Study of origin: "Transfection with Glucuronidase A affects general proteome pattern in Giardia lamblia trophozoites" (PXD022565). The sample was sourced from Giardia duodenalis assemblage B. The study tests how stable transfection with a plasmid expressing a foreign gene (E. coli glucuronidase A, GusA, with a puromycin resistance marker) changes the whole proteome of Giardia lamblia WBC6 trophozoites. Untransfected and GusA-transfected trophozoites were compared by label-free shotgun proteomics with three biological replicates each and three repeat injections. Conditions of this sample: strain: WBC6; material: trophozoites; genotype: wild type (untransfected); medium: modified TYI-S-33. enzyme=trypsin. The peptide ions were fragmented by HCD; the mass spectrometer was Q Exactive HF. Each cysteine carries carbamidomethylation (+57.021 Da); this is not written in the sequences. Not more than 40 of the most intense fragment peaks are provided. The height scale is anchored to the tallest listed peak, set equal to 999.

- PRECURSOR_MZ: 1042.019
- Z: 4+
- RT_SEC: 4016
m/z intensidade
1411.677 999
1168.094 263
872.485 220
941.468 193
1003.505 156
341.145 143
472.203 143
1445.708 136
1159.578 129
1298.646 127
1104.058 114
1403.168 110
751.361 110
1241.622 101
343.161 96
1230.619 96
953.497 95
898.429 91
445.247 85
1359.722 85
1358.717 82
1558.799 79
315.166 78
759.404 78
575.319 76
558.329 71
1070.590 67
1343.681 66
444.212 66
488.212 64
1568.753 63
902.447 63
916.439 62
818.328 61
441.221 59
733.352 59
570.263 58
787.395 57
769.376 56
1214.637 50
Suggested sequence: (ac)-SSGPTPSIFISNIPENFGASDVYALLSQAGVTGFKEHER, highly likely
Molecular formula: C186H282N48O61
Monoisotopic mass: 4164.0440 Da
Matched intensity: 83%
Cleavages seen: 18 of 38
Precursor neutral mass: 4164.047 Da
Stretches of unproven order: S1-T5, P6-I8, S11-N12, P14-E15, G18-A19, S20-V22, Y23-L25, S27-A29, G30-V31, G33-K35, H37-R39
Explained peaks: 315.166 is ISN internal; 341.145 is PEN internal; 343.161 is SGPT internal; 441.221 is y3; 444.212 is a5; 445.247 is PSIF internal; 472.203 is b5; 488.212 is PENF internal; 558.329 is PSIFI internal; 570.263 is y4; 751.361 is b8-H2O; 769.376 is b8; 898.429 is b9-H2O; 902.447 is y7; 916.439 is b9; 941.468 is y26^3; 953.497 is y17^2; 1003.505 is y8; 1104.058 is y20^2; 1159.578 is y10; 1168.094 is y22^2; 1230.619 is b12; 1241.622 is y23^2; 1298.646 is y24^2; 1343.681 is b13; 1403.168 is y26-NH3^2; 1411.677 is y26^2; 1445.708 is y13; 1558.799 is y14; 1568.753 is y29^2